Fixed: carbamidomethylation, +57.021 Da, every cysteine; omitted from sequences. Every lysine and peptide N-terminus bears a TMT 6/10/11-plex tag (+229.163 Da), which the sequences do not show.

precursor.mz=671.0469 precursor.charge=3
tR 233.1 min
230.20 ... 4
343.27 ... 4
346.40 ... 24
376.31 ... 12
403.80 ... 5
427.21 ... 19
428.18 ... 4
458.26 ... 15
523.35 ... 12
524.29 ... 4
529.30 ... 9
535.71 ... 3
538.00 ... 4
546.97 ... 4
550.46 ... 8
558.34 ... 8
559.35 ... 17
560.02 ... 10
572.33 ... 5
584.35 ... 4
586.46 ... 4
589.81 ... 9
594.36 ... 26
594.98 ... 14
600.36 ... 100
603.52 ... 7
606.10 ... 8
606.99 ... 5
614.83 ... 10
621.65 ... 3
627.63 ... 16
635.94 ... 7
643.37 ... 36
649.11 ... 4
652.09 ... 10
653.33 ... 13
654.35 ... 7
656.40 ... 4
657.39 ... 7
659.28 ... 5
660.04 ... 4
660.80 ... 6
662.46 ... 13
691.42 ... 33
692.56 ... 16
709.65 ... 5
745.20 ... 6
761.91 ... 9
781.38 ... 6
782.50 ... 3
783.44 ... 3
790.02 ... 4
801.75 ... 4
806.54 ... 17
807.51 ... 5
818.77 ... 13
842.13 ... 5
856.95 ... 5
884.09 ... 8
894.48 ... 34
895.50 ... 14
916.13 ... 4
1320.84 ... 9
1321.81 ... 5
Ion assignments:
376.31 y1
523.35 y2
594.36 y3
691.42 y4
346.40 y4++
806.54 y5
403.80 y5++
559.35 y8++
781.38 b4
894.48 b5
546.97 b7++
603.52 b8++
1320.84 b9
660.80 b9++
818.77 b12++
550.46 y8-H2O++
652.09 b9-H2O++
692.56 y4 isotope
782.50 b4 isotope
807.51 y5 isotope
895.50 b5 isotope
1321.81 b9 isotope
Ranked matches:
* FFQELPTLDPAFK [0.99]
Formula: C92[13C]8H149N17[15N]2O24
Theoretical neutral mass: 2010.1232 Da
Error: -2.1 ppm
Matched intensity: 41%
Protein: Pyridoxal-dependent decarboxylase domain-containing protein 1 (Pdxdc1, A0A1W2Q6L1)
Species: Rattus norvegicus
Residues the ladder does not order: F1-E4, P6-T7

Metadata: Species: Rattus norvegicus. Conditions of this sample: strain: Han Wistar (RjHan:WI); time: 12 weeks on diet; diet: CDAA and CSAA animals mixed in one TMT plex. Digestion of the proteins employed trypsin. Instrument: Orbitrap Fusion Lumos (fragmentation by CID). MS2 resolution: low (0.5 m/z tolerance).